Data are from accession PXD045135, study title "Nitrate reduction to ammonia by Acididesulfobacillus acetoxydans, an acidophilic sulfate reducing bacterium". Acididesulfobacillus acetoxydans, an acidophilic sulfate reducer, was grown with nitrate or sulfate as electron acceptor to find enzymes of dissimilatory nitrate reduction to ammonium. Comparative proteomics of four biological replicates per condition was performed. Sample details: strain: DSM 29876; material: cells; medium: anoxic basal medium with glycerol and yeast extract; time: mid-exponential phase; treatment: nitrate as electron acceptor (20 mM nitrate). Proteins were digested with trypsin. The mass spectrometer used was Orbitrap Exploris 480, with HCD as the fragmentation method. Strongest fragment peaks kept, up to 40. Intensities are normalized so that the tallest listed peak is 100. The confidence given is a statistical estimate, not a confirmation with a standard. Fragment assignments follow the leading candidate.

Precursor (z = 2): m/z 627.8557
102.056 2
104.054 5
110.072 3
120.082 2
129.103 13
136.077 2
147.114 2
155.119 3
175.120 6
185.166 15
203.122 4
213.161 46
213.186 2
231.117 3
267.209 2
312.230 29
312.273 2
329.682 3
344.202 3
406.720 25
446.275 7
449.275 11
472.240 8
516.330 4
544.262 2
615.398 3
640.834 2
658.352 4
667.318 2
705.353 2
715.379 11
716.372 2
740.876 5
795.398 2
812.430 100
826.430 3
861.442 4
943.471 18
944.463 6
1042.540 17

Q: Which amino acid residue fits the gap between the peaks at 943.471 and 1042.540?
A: The peaks are 99.069 apart, matching valine (V) with residue mass 99.068.

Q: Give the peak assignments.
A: 104.054 imm(M), 175.120 y1, 185.166 a2, 203.122 internal VM-CO, 213.161 b2, 231.117 internal VM, 312.230 b3, 329.682 y6 2+, 344.202 internal LVM, 406.720 y8 2+, 446.275 y4, 472.240 y9 2+, 658.352 y6, 715.379 y7, 795.398 y8-NH3, 812.430 y8, 943.471 y9, 1042.540 y10

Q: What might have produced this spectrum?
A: VLVMPGPDTAVR
Estimated probability: 0.90

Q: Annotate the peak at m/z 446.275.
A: m/z 446.275 represents y4, namely the last 4 residues (TAVR), charge 1+.

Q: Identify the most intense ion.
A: m/z 812.430 is assigned as y8, that is, the last 8 residues (PGPDTAVR), charge 1+.

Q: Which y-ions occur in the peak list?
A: y1, y4, y6, y7, y8, y9 and y10.

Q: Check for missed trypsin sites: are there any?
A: No.